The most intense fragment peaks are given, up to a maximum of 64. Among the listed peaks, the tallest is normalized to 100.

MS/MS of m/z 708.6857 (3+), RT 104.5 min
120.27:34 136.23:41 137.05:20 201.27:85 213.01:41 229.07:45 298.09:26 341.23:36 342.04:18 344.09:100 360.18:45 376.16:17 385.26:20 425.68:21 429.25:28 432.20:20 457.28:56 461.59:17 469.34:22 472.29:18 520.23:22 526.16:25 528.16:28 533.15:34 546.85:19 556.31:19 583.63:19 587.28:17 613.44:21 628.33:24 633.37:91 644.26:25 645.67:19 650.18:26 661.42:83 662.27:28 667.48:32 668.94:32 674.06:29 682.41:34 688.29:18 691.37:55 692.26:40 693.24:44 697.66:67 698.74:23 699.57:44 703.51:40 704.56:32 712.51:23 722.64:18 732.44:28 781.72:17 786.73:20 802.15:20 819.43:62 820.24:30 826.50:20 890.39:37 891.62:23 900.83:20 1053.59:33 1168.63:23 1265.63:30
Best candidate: DLDIVGVFPDYASAQTAWR (99%)
Theoretical neutral mass: 2123.0324 Da; Precursor mass error: +1.4 ppm; Protein match: DUF4170 domain-containing protein (BK022_12385, A0A1S1P095); Residues: 32-50; Taxon: Methylorubrum extorquens; Observed mass: 2123.035 Da; Residues whose order the peaks leave open: D1-L2, S13-A14, A17-R19
Fragment assignments: 344.09 -> b3; 633.37 -> y11++; 201.27 -> a2; 661.42 -> y5; 819.43 -> y7; 457.28 -> b4; 229.07 -> b2; 136.23 -> imm. Y; 890.39 -> y8; 120.27 -> imm. F; 533.15 -> y4; 1053.59 -> y9; 820.24 -> y7 M+1; 1265.63 -> y11; 429.25 -> a4; 732.44 -> y6 or b14++; 662.27 -> y5 M+1; 644.26 -> y5-NH3 or b12-H2O++; 1168.63 -> y10; 712.51 -> b7; 613.44 -> b6; 432.20 -> y3; 556.31 -> b5

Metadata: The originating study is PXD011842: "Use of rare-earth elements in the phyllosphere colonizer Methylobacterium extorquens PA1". Origin (species): Methylorubrum extorquens PA1. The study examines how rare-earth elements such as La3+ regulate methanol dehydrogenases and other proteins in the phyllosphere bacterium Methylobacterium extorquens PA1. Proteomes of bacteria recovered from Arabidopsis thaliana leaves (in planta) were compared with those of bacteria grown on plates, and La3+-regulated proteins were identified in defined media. Proteolytic enzyme: trypsin. Data were collected with HCD fragmentation on Orbitrap Fusion. The fragment scans are low resolution (about ±0.5 m/z).